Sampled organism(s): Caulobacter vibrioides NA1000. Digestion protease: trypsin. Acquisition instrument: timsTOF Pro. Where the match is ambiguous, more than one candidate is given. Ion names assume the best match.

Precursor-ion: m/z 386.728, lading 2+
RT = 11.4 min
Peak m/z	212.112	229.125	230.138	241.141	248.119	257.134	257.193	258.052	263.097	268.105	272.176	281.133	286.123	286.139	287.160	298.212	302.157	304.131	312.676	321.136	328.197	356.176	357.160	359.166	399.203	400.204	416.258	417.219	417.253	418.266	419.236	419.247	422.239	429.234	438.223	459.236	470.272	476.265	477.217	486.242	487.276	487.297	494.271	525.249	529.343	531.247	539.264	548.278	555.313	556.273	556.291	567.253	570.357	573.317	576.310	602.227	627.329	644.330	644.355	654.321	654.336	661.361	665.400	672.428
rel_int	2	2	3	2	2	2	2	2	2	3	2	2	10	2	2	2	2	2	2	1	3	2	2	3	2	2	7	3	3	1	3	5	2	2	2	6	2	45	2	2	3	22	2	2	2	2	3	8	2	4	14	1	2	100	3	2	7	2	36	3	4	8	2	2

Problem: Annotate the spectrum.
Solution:
ion	m/z
y3 +MIR	419.25
y4 +G	476.27
y5 +P	573.32
y5(2+)	287.16
y6 +A	644.36
y4-NH3	459.24
y5-NH3	556.29
y6-NH3	627.33
PGM internal	286.12
APGM internal	357.16
PGMI internal	399.20

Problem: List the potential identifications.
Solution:
1. KAPGMIR (95%)

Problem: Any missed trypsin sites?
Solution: Missed cleavages: 1; C-terminal to K1.

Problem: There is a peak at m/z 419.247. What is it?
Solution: m/z 419.247 = y3; the last 3 residues (MIR), charge 1+.

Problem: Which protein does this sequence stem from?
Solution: Probable lipid II flippase MurJ (murJ, Q9AC04), residues 27 to 33.